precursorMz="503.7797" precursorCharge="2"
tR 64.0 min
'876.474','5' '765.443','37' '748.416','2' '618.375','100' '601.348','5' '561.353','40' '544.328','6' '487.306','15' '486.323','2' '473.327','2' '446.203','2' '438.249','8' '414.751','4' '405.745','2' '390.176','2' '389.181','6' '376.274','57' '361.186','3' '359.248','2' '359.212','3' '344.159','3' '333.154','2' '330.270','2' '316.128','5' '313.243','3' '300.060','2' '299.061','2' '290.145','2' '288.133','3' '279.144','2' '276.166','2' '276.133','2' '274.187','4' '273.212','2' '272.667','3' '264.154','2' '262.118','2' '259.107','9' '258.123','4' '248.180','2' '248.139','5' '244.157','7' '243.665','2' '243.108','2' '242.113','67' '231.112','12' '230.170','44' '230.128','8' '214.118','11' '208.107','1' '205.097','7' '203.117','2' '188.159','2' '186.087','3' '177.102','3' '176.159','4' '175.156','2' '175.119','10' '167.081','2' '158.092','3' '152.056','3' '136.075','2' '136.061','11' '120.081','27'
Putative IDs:
  [Acetyl]-AQFGGQK[TMT6plex] (fairly confident)
Calculated mass: 1005.5446 Da | Error: +0.2 ppm | Observed mass: 1005.545 Da | Stretches of unproven order: A1-Q2, G5-Q6
Identified fragments:
120.08 → imm F
158.09 → internal GQ-CO
177.10 → internal FG-CO
186.09 → internal GQ
205.10 → internal FG
214.12 → a2
230.17 → tag ion
242.11 → b2
243.11 → internal GGQ
248.14 → internal QF-CO
262.12 → internal FGG
276.13 → internal QF
333.15 → internal QFG
359.25 → y1-NH3
361.19 → a3
376.27 → y1
389.18 → b3
390.18 → internal QFGG
446.20 → b4
486.32 → y2-H2O
487.31 → y2-NH3
544.33 → y3-NH3
561.35 → y3
601.35 → y4-NH3
618.38 → y4
748.42 → y5-NH3
765.44 → y5
876.47 → y6-NH3

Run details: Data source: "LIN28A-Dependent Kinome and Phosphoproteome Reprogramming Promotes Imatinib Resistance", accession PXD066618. The sample analysed here came from Homo sapiens. Sample details: material: cells; medium: IMDM with GlutaMAX and 10% fetal bovine serum; extract: pSer/pThr phosphopeptides (Ti4+-IMAC). Proteins were digested with trypsin. The measurements used Q Exactive Plus as the mass spectrometer and HCD for fragmentation.